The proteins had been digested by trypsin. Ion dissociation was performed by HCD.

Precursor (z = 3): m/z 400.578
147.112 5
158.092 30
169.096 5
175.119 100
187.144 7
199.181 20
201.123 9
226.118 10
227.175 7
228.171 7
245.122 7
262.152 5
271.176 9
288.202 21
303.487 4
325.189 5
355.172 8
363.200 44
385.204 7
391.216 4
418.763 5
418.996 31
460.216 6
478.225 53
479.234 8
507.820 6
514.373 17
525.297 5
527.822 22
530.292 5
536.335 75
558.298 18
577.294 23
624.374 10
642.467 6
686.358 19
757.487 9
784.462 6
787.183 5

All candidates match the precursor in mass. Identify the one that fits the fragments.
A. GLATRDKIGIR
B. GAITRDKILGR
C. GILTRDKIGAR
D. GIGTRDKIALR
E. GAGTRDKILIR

Best fit: E
Compare the matched b and y ions: 2 for A, 2 for B, 3 for C, 2 for D and 8 for E.

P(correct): 99%
Ions assigned: 175.119 y1 | 288.202 y2 | 514.373 y4 | 642.467 y5 | 757.487 y6 | 507.820 y8++ | 536.335 y9++ | 686.358 b7 | 271.176 y2-NH3 | 527.822 y9-NH3++ | 391.216 b8-H2O++ | 158.092 a3 | 199.181 int(IL-CO) | 227.175 int(IL)